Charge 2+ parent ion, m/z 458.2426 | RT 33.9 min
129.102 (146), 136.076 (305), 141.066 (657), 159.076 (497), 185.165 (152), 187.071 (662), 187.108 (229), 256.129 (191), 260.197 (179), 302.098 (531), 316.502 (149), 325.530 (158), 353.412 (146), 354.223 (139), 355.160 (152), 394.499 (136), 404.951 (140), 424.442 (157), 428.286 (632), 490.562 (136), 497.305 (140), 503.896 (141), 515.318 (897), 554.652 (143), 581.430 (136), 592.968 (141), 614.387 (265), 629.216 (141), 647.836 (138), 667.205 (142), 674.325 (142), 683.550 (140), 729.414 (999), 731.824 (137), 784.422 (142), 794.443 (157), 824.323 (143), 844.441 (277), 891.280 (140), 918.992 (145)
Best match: ADDVSPALK
Certainty: almost certain
PTMs: none
Elemental formula: C39H66N10O15
Error: -0.3 ppm
Share of listed intensity explained: 55%
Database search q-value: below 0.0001
Fragment ions: 260.20 (y2), 428.29 (y4), 515.32 (y5), 614.39 (y6), 729.41 (y7), 844.44 (y8), 187.07 (b2), 302.10 (b3), 129.10 (y1-H2O), 497.31 (y5-H2O), 159.08 (a2), 187.11 (internal VS), 256.13 (internal SPA)

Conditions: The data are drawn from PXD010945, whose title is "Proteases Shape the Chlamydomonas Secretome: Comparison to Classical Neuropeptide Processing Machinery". The sample under study is from Chlamydomonas reinhardtii. Conditions of this sample: material: soluble secretome of mating gametes; extract: SDS-PAGE gel slice, tryptic digest. Peptides were produced with trypsin as the protease. The mass spectrometer was Orbitrap Fusion.